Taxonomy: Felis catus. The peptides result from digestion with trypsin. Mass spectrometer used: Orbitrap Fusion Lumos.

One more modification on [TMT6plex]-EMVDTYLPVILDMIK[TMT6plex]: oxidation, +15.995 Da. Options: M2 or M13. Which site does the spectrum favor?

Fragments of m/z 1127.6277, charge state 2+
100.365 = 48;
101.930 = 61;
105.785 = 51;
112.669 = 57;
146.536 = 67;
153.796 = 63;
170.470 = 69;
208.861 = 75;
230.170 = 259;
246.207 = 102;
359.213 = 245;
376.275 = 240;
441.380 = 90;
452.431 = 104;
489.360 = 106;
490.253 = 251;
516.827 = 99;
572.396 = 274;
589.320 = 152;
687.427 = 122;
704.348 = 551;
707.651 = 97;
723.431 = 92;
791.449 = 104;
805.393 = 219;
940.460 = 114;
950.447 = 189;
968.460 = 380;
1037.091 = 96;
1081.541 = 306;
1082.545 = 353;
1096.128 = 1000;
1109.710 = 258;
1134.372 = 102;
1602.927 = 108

M13 fits b4 at 704.348, b6 at 968.460 and b7 at 1081.541; the alternative, M2, fails to. M13 bears the modification, and the peptide is [TMT6plex]-EMVDTYLPVILDM[Oxidation]IK[TMT6plex].

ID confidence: 0.99
Annotated peaks: 230.170 [intact tag] | 359.213 [b1] | 376.275 [y1] | 489.360 [y2] | 490.253 [b2] | 572.396 [y3-CH4SO] | 589.320 [b3] | 687.427 [y4-CH4SO] | 704.348 [b4] | 805.393 [b5] | 940.460 [a6] | 950.447 [b6-H2O] | 968.460 [b6] | 1081.541 [b7] | 1082.545 [b7 13C] | 1109.710 [y8-CH4SO]